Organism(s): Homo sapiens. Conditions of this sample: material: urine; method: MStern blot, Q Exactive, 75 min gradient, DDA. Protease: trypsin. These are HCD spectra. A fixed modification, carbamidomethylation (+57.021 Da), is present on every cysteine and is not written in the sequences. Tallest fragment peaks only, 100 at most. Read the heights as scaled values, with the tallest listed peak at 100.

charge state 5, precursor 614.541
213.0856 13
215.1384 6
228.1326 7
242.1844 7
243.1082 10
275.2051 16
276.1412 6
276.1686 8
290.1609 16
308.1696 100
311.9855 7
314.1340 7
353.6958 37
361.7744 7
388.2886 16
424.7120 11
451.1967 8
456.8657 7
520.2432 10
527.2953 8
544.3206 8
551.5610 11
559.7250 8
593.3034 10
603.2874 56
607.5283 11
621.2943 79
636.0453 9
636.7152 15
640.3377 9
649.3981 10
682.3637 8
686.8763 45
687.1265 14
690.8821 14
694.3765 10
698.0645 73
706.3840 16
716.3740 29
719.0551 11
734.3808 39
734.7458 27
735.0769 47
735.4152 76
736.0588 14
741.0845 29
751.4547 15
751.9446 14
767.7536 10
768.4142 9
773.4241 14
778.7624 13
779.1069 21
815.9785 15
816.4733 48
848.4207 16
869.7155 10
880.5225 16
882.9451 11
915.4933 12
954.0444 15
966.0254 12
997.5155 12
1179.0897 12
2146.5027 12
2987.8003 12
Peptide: LGHPDTLNQGEFKELVRKDLQNFLKK picked at isotope +1
Conf.: 85%
Runners-up: LGHPDTLNQGEFKELVRKDLQ[+0.9840]NFLKK 5%
Mods: none; Elemental formula: C138H223N39O40; Calculated mass: 3066.6615 Da; Bond coverage: 12 of 25; Source protein: Protein S100-A9 (S100A9, P06702); Residues: 26-51; Measured neutral mass: 3067.669 Da (M+1 peak); Order taken from the database: L1-H3, P4-D5, G10-E11, F12-K13, L15-Q21, N22-F23
Labelled peaks for the first candidate: 275.2051 -> y(2), 388.2886 -> y(3), 649.3981 -> y(5), 751.4547 -> y(12)++, 815.9785 -> y(13)++, 544.3206 -> y(13)+++, 636.0453 -> y(15)+++, 698.0645 -> y(17)+++, 778.7624 -> y(19)+++, 308.1696 -> b(3), 520.2432 -> b(5), 621.2943 -> b(6), 734.3808 -> b(7), 848.4207 -> b(8), 424.7120 -> b(8)++, 290.1609 -> b(3)-H2O, 603.2874 -> b(6)-H2O, 716.3740 -> b(7)-H2O, 593.3034 -> a(6), 706.3840 -> a(7), 213.0856 -> int(PD), 215.1384 -> int(TL), 228.1326 -> int(LN), 242.1844 -> int(LK), 243.1082 -> int(NQ), 276.1686 -> int(FK), 314.1340 -> int(PDT), 816.4733 -> y(13)++ M+1